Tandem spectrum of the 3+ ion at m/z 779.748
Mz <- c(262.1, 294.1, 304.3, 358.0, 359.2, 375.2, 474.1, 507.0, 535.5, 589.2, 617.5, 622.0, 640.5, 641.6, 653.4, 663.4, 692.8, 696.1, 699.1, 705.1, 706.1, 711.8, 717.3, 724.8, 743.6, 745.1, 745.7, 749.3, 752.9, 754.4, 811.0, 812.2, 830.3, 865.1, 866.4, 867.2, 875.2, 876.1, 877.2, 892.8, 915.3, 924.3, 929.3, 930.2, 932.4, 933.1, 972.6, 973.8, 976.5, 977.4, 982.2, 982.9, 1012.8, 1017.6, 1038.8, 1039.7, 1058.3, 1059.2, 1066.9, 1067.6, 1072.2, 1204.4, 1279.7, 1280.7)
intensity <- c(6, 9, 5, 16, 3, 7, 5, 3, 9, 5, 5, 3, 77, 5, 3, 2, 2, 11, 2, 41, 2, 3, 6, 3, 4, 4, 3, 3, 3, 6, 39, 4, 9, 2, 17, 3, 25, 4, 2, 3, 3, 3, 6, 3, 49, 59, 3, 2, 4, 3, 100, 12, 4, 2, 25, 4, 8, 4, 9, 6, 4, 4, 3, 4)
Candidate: (+57.02)-M(+15.99)GLVDQLVEPLGPGIKSPEER [0.90]
Modifications: carbamidomethylation on the N-terminus and oxidation on M1
Formula: C101H169N27O34S
Intensity explained: 71%
Bond coverage: 13 of 20
Order not fixed by the main ion series: P10-L11, G14-E19, E20-R21
Peaks accounted for: 262.1 = b2+, 304.3 = y2+, 358.0 = b3-NH3+, 359.2 = b3-NH3+ M+1, 375.2 = b3+, 474.1 = b4+, 535.5 = y10++, 589.2 = b5+, 640.5 = y12++, 663.4 = b12++, 696.1 = y13-H2O++ or y13-NH3++, 705.1 = y13++, 717.3 = b6+, 754.4 = y14++, 811.0 = y15++, 830.3 = b7+, 866.4 = y16-NH3++ or y16-H2O++, 875.2 = y16++, 915.3 = y8+, 929.3 = b8+, 930.2 = b8+ M+1, 932.4 = y17++, 982.2 = y18++, 1017.6 = b19++, 1038.8 = y19++, 1066.9 = y20++, 1279.7 = y12+

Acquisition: organism=Mus musculus. The sample: material: heart ventricle lysate. The sample was digested using trypsin. Spectra were recorded on LTQ Orbitrap Discovery using CID fragmentation. Fragments were measured at unit resolution, so match them within 0.5 m/z.